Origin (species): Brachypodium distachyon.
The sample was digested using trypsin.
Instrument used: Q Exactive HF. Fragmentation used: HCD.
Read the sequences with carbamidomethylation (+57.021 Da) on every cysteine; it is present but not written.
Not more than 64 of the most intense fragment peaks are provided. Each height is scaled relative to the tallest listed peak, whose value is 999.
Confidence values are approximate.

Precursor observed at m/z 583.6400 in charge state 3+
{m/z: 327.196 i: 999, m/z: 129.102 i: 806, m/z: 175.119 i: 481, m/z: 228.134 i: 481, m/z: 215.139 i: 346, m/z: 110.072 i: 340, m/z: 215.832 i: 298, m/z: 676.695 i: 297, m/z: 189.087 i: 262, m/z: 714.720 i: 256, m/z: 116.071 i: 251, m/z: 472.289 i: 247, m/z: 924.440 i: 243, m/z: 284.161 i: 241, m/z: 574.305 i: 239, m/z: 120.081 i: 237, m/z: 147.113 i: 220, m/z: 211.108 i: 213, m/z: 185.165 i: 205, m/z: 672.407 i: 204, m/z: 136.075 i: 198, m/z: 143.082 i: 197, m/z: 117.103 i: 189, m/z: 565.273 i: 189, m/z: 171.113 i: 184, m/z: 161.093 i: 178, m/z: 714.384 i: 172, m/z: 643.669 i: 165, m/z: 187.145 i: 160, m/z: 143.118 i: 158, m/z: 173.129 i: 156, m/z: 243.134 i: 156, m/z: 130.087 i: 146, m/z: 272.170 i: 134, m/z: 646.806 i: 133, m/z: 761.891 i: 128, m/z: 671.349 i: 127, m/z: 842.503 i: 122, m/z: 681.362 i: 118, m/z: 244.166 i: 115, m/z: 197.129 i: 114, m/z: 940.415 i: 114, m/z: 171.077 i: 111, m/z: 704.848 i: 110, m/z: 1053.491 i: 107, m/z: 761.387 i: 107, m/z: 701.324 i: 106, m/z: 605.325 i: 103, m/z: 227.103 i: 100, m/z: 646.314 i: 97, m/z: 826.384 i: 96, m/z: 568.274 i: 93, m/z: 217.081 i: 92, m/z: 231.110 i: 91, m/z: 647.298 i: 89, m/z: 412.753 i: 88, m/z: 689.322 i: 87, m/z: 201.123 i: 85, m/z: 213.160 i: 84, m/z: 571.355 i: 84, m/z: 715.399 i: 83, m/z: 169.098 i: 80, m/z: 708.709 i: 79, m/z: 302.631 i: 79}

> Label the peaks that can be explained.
[(175.12, "y1"), (574.31, "y5"), (689.32, "y6"), (826.38, "y7"), (940.42, "y8"), (1053.49, "y9"), (704.85, "y12^2"), (761.39, "y13^2"), (228.13, "b2"), (646.31, "y11-H2O^2"), (646.81, "y11-NH3^2"), (211.11, "b2-NH3"), (110.07, "imm. H"), (761.89, "y13^2 iso1")]

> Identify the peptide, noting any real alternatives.
- VQIVQQINHDGEVNR, near certain

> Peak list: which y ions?
y1, y5, y6, y7, y8, y9, y12 and y13.

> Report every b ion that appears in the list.
b2.